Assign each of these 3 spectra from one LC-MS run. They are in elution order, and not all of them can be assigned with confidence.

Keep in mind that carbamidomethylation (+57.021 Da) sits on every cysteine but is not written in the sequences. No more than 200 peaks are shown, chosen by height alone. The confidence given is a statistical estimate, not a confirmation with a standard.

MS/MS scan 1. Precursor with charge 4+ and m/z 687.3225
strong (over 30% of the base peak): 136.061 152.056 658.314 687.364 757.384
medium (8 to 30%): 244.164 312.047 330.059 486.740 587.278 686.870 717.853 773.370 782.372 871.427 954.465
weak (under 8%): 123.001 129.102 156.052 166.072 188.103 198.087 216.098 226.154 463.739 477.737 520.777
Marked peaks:
| m/z | ion |
|---|---|
| 244.164 | y(2) +PK |
| 587.278 | b(5) |
| 658.314 | b(6) +A |
| 757.384 | b(7) +V |
| 871.427 | b(8) +N |
| 486.740 | b(9)^2 +T |
| 129.102 | y(1)-H2O |
| 226.154 | y(2)-H2O |
| 717.853 | y(13)-H3PO4^2 |
| 782.372 | y(14)-H3PO4^2 |
| 954.465 | b(9)-H2O |
| 477.737 | b(9)-H2O^2 |
| 188.103 | int NT-CO |
| 198.087 | int NT-H2O |
| 216.098 | int NT |
Candidates, best first:
- RLDSDAVNTIESQSVS(ph)PDHNKEPK (uncertain)
- RLDSDAVNTIESQS(ph)VSPDHNKEPK (outside chance)
- RLDSDAVNTIES(ph)QSVSPDHNKEPK (outside chance)
Positional isomers that this scan does not fully resolve.

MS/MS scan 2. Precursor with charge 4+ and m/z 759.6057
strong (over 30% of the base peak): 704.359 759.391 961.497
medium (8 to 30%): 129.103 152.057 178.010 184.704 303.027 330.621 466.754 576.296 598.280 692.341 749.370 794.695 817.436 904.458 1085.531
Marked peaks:
| m/z | ion |
|---|---|
| 576.296 | y(5) |
| 704.359 | y(6) +Q |
| 817.436 | y(7) +L |
| 904.458 | y(8) +S |
| 961.497 | y(9) +G |
| 129.103 | y(1)-H2O |
| 598.280 | int PGSQLD |
Candidates, best first:
- TGSSS(ph)PPGGPPKPGSQLDSM(ox)LGSLQSDLNK (outside chance)
- TGSSSPPGGPPKPGSQLDS(ph)M(ox)LGSLQSDLNK (outside chance)
- TGSSSPPGGPPKPGS(ph)QLDSM(ox)LGSLQSDLNK (outside chance)
- TGS(ph)SSPPGGPPKPGSQLDSM(ox)LGSLQSDLNK (outside chance)
Positional isomers that this scan does not fully resolve.

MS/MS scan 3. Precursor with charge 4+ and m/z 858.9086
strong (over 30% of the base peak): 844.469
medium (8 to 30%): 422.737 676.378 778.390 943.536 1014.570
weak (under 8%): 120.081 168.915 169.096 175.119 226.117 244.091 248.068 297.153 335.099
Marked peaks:
| m/z | ion |
|---|---|
| 175.119 | y(1) +R |
| 676.378 | y(6) |
| 844.469 | y(8) +PA |
| 422.737 | y(8)^2 |
| 943.536 | y(9) +V |
| 1014.570 | y(10) +A |
| 248.068 | b(2) +SC |
| 335.099 | b(3) +S |
| 169.096 | int PA |
| 226.117 | int PQ |
| 297.153 | int PQA |
Candidates, best first:
- SCSPS(ph)PVSPQVQPQAADTISDSVAVPASLLGMR (outside chance)
- SCSPSPVS(ph)PQVQPQAADTISDSVAVPASLLGMR (outside chance)
Positional isomers that this scan does not fully resolve.

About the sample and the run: Sample organism: Homo sapiens. Sample conditions: material: cancer cell line. Proteolysis: trypsin. The mass spectrometer used for acquisition was Q Exactive Plus.